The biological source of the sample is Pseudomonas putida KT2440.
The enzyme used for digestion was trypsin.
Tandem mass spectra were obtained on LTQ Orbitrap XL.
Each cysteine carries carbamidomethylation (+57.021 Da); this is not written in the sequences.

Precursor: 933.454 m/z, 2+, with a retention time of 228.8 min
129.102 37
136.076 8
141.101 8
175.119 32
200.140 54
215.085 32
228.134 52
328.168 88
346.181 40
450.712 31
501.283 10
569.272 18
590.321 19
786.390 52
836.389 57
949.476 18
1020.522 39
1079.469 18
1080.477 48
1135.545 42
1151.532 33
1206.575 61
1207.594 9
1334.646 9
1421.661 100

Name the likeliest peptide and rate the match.
MTLVSQADAIMDAAVSSR (prob. 99%)

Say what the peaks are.
y1 = 175.119; y6 = 590.321; y8 = 836.389; y9 = 949.476; y10 = 1020.522; y11 = 1135.545; y12 = 1206.575; y13 = 1334.646; y14 = 1421.661; b3 = 346.181; y5-H2O = 501.283; b2-H2O = 215.085; b3-H2O = 328.168

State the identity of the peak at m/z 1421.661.
m/z 1421.661: y14, the last 14 residues (SQADAIMDAAVSSR), charge 1+.

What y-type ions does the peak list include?
y1, y6, y8, y9, y10, y11, y12, y13 and y14.